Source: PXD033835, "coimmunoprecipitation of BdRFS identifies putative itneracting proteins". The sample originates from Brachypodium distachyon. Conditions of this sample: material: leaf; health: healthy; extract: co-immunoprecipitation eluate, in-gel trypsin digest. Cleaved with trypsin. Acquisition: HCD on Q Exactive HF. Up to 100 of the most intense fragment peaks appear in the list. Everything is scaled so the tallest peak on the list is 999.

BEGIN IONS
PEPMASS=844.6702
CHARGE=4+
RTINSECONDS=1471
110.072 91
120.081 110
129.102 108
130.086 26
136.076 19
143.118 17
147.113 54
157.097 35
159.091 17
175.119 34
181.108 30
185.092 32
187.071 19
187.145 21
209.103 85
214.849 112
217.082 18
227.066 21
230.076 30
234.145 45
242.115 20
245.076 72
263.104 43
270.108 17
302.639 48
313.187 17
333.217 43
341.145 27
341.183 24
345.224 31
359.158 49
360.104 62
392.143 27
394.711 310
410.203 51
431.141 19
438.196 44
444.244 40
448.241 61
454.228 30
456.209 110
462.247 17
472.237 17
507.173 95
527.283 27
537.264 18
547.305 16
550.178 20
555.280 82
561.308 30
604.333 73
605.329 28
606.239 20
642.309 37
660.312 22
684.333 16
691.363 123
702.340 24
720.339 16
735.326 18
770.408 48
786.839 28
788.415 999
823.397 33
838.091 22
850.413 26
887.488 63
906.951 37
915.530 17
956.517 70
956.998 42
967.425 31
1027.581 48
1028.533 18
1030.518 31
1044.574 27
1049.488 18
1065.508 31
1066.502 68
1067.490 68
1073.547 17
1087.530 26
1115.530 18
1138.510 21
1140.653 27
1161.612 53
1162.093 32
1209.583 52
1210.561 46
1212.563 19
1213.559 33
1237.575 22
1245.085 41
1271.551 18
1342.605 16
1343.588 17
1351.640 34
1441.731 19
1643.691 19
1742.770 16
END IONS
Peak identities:
147.113 → y1+
234.145 → y2+
333.217 → y3+
448.241 → y4+
547.305 → y5+
604.333 → y6+
691.363 → y7+
788.415 → y8+
394.711 → y8++
887.488 → y9+
444.244 → y9++
1073.547 → y11+
359.158 → b4+
472.237 → b5+
1351.640 → b13+
850.413 → b16++
906.951 → b17++
1087.530 → b20++
1209.583 → b22++
1245.085 → b23++
129.102 → y1-H2O+
130.086 → y1-NH3+
770.408 → y8-H2O+
341.145 → b4-H2O+
454.228 → b5-H2O+
555.280 → b6-H2O+
702.340 → b7-H2O+
157.097 → GV internal
185.092 → PS internal
187.071 → GE internal
217.082 → DE-CO internal
227.066 → DE-H2O internal
242.115 → PSG internal
245.076 → DE internal
263.104 → FD internal
341.183 → VPSG internal
360.104 → DED internal
392.143 → FDE internal
431.141 → DEDA internal
456.209 → PSGVD internal
462.247 → PHNI internal
507.173 → FDED internal
110.072 → imm. H
120.081 → imm. F
Best hit: AGETITFKNNAGFPHNIVFDEDAVPSGVDVSK
Probability: 99%
Modifications: none | Chemical formula: C150H227N39O50 | Precursor mass error: +2.9 ppm | Explained intensity: 65% | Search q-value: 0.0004 | Taxon: Brachypodium distachyon | Neutral mass: 3374.652 Da | Stretches of unproven order: A1-T4, T6-F13, P14-N16, V18-D20